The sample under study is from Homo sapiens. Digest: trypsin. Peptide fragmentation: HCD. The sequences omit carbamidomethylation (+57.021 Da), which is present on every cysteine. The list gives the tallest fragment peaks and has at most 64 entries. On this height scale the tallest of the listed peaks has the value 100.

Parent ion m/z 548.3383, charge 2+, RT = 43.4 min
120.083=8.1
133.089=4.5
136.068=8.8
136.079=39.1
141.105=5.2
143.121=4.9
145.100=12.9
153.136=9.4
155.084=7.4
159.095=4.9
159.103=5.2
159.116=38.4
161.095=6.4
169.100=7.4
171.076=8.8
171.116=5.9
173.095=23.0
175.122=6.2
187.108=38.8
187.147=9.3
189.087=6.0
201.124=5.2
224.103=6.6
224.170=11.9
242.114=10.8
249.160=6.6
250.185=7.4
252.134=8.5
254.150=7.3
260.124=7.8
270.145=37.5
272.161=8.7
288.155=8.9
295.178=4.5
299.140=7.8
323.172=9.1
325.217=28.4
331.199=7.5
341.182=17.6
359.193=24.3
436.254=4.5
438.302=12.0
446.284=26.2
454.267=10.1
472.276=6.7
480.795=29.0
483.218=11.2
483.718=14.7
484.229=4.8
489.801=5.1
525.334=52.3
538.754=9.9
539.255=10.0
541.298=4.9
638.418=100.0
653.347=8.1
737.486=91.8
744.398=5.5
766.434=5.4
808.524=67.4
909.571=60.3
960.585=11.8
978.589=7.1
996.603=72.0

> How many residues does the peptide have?
Number of residues: 11.

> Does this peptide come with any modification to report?
Yes. Modification list: a heavy SILAC label on K11.

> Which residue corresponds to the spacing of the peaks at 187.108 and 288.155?
Observed difference: 101.047. Matching residue: threonine (T). Residue mass: 101.048.

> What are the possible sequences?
{"VSTAVLSITAK(+6)": "99%"}

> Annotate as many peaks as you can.
143.121 (internal AV-CO), 145.100 (internal TA-CO), 155.084 (internal TA-H2O), 161.095 (internal ST-CO), 171.076 (internal ST-H2O), 171.116 (internal AV), 173.095 (internal TA), 187.108 (b2), 189.087 (internal ST), 201.124 (internal LS), 224.170 (y2), 242.114 (internal STA-H2O), 254.150 (internal TAV-H2O), 260.124 (internal STA), 270.145 (b3-H2O), 272.161 (internal TAV), 288.155 (b3), 325.217 (y3), 331.199 (a4), 341.182 (b4-H2O), 359.193 (b4), 438.302 (y4), 446.284 (y9-H2O 2+), 489.801 (y10-H2O 2+), 525.334 (y5), 638.418 (y6), 737.486 (y7), 808.524 (y8), 909.571 (y9), 978.589 (y10-H2O), 996.603 (y10)

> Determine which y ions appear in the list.
y2, y3, y4, y5, y6, y7, y8, y9 and y10.

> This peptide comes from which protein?
26S proteasome non-ATPase regulatory subunit 1 (PSMD1, Q99460), residues 828 to 838.

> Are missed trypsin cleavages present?
None present.

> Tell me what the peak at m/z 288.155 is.
The peak at m/z 288.155 belongs to b3, i.e. the first 3 residues (VST), charge 1+.